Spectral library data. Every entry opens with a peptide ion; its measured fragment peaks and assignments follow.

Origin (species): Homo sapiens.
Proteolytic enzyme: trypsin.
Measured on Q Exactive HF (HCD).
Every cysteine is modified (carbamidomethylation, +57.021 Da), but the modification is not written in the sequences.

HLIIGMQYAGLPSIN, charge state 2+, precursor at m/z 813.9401
• 110.072:31 [immonium H]
• 120.081:25
• 129.066:7 [int(AG)]
• 129.110:78
• 133.061:31 [y1]
• 136.076:43 [immonium Y]
• 143.118:7
• 157.097:11 [int(PS-CO)]
• 167.082:46 [int(PS-H2O)]
• 173.128:12 [int(SI-CO)]
• 175.119:35
• 185.092:41 [int(PS)]
• 199.181:7
• 201.123:15 [int(SI)]
• 223.155:9 [a2]
• 229.119:7 [y2-NH3]
• 245.168:7
• 246.146:38 [y2]
• 247.108:7
• 251.150:29 [b2]
• 270.182:8
• 279.098:11
• 280.166:41 [int(LPS-H2O)]
• 287.216:10
• 288.227:7
• 292.131:7 [int(QY)]
• 293.112:11
• 298.176:25 [int(LPS)]
• 301.751:8
• 303.176:14
• 346.223:12 [b3-H2O]
• 364.234:22 [b3]
• 378.166:9
• 412.219:7 [y4-H2O]
• 413.203:22 [y4-NH3]
• 430.229:100 [y4]
• 477.321:12 [b4]
• 478.755:11 [b8++]
• 493.249:16
• 534.344:10 [b5]
• 543.299:6
• 586.322:8
• 665.382:15 [b6]
• 677.371:17
• 682.402:8
• 745.326:7
• 759.447:7
• 778.423:17
• 779.414:7
• 793.438:38 [b7]
• 796.363:9
• 943.422:12
• 956.501:20 [b8]
• 971.484:11
• 987.511:7
• 999.540:6 [a9]
• 1027.531:19 [b9]
• 1056.560:8 [a10]
• 1084.560:79 [b10]
• 1103.448:12
• 1118.594:6
• 1169.649:21 [a11]
• 1197.643:54 [b11]
• 1250.528:8
Confidence: 0.99

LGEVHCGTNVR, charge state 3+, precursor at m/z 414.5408
• 110.072:81 [immonium H]
• 116.070:5
• 120.081:15
• 127.087:13
• 129.110:43
• 130.068:11
• 136.076:15
• 141.066:5
• 143.118:9 [a2]
• 150.066:5
• 155.093:5
• 158.093:8 [y1-NH3]
• 159.077:10
• 166.061:9
• 170.092:6
• 171.113:10 [b2]
• 175.091:22
• 175.119:61 [y1]
• 185.165:9
• 187.071:21
• 191.085:35
• 203.085:6
• 209.139:5
• 219.080:11
• 220.107:7
• 223.155:5
• 229.097:14
• 237.135:19
• 259.221:15
• 274.188:6 [y2]
• 276.167:6
• 290.146:22
• 298.097:11
• 305.673:5
• 309.148:7
• 344.975:6
• 346.184:8
• 373.189:6
• 382.710:18
• 388.230:5 [y3]
• 395.203:13
• 422.198:55 [y7++]
• 446.244:5
• 463.270:54
• 471.732:12 [y8++]
• 489.279:5 [y4]
• 511.307:5
• 542.286:17
• 546.300:48 [y5]
• 564.765:34 [y10++]
• 579.287:6
• 582.347:15
• 583.342:5
• 610.338:51
• 617.292:8
• 626.333:38
• 655.369:9
• 681.375:20
• 689.306:6 [y6-NH3]
• 691.360:53
• 697.371:36
• 706.330:100 [y6]
• 723.366:6
• 843.389:37 [y7]
Confidence: 0.99